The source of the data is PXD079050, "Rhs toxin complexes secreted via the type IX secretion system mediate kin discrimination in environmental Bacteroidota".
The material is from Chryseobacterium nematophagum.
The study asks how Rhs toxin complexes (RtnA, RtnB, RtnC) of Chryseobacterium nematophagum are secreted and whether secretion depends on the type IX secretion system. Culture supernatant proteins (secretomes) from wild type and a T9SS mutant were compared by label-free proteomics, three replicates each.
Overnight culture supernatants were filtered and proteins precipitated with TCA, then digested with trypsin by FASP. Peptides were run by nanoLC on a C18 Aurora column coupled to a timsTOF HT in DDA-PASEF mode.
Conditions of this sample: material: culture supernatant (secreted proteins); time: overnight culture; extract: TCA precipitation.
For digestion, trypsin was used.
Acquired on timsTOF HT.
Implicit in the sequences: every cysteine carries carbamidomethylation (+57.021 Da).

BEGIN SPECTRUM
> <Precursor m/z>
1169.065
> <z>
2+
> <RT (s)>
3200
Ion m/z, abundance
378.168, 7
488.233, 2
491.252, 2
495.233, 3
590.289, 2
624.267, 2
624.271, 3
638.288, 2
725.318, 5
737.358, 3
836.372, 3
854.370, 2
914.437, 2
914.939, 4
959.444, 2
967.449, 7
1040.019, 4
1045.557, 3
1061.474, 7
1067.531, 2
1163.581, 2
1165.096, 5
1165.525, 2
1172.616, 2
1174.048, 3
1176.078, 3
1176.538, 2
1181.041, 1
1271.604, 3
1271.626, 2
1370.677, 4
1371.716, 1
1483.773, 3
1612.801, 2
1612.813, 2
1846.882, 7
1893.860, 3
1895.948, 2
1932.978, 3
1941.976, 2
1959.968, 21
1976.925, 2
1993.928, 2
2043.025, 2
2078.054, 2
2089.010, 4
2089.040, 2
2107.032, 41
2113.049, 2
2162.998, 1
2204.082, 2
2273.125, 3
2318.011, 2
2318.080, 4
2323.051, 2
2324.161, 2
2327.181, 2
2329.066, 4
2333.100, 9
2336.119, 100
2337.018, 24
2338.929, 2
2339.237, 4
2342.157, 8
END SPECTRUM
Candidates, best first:
- TGDTLSDEKNPIVLESM[Oxidation]IFPD | almost certain
Share of listed intensity explained: 35% | Bond coverage: 11 of 20 | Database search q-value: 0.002 | Protein: Elongation factor G (fusA, A0A3M7LG00) | Stretches of unproven order: T1-L5, S6-N10, P11-I12
What each peak is:
2107.032	b19
1959.968	b18
1061.474	b10
378.168	y3
967.449	y8
1846.882	b17
725.318	y6
1370.677	b13
914.939	b17-H2O++
2089.010	b19-H2O
1271.604	b12
1483.773	b14
2204.082	b20
854.370	y7
488.233	b5
638.288	y5
1612.801	b15
2043.025	b19-CH4SO
491.252	y4
1941.976	b18-H2O